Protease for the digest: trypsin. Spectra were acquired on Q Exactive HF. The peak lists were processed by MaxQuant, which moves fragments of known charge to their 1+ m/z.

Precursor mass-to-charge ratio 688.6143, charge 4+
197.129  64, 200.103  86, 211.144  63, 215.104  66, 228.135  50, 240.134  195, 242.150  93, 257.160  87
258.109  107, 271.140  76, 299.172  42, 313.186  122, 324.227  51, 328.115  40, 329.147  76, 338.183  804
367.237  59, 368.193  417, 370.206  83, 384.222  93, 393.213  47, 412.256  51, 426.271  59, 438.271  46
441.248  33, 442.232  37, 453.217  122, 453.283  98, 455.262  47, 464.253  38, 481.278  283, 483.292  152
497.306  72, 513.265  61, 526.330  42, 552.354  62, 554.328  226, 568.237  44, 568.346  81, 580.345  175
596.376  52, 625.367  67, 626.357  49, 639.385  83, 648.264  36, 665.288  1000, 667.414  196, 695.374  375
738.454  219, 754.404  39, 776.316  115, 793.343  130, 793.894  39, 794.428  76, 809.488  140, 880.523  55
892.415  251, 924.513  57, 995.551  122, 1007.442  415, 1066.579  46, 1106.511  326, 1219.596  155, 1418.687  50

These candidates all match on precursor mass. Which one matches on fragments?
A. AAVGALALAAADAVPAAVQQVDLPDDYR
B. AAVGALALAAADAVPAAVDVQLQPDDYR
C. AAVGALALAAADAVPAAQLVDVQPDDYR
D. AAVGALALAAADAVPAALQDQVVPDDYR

C: AAVGALALAAADAVPAAQLVDVQPDDYR. Series b and y, matched ions: 17 for A, 18 for B, 21 for C and 18 for D.

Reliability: 99%
Matched peaks:
- internal-VP, 197.129
- internal-AQ, 200.103
- internal-VD, 215.104
- internal-VQ, 228.135
- internal-PAA, 240.134
- b3, 242.150
- internal-AAD, 258.109
- internal-AAQ, 271.140
- b4, 299.172
- internal-AQL, 313.186
- internal-PDD, 328.115
- internal-AAAD, 329.147
- y2, 338.183
- internal-PAAQ, 368.193
- b5, 370.206
- internal-AAQL, 384.222
- internal-AQLV, 412.256
- internal-VDVQ, 442.232
- internal-PAAQL, 481.278
- b6, 483.292
- b7, 554.328
- y4, 568.237
- internal-PAAQLV, 580.345
- y5-NH3, 648.264
- y5, 665.288
- b8, 667.414
- b9, 738.454
- y6-NH3, 776.316
- y6, 793.343
- y14 2+, 793.894
- b10, 809.488
- b11, 880.523
- y7, 892.415
- b12, 995.551
- y8, 1007.442
- b13, 1066.579
- y9, 1106.511
- y10, 1219.596
- y12, 1418.687